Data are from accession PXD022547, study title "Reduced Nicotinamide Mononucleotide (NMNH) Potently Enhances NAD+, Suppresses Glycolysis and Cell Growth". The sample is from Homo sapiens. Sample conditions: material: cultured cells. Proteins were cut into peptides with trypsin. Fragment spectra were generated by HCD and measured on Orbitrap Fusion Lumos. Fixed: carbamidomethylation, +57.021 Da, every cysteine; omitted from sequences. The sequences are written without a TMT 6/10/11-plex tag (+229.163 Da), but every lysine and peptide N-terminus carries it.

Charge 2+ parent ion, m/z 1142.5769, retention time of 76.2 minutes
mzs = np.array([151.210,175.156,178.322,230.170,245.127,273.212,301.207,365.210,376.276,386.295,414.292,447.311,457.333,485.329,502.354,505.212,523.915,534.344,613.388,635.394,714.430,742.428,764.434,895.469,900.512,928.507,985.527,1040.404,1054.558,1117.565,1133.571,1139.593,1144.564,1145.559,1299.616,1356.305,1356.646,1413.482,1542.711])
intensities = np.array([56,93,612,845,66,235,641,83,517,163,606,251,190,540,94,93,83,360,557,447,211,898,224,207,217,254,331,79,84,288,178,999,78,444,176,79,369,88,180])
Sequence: ALAQEWGCPFMETSAK, probability 0.99
Modifications: only the fixed ones | Explained intensity: 88% | Backbone bonds with an ion: 14 of 15 | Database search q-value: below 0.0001 | Species: Homo sapiens | Order not shown by the fragments: P9-F10
Fragment assignments: intact tag (230.170); internal PF (245.127); a1+ (273.212); b1+ (301.207); y1+ (376.276); a2+ (386.295); b2+ (414.292); y2+ (447.311); a3+ (457.333); b3+ (485.329); internal PFME (505.212); y3+ (534.344); b4+ (613.388); y4+ (635.394); a5+ (714.430); b5+ (742.428); y5+ (764.434); y6+ (895.469); a6+ (900.512); b6+ (928.507); b7+ (985.527); a8+ (1117.565); p-H2O++ (1133.571); y8+ (1139.593); b8+ (1145.559); y9+ (1299.616); y10+ (1356.646); y11+ (1542.711)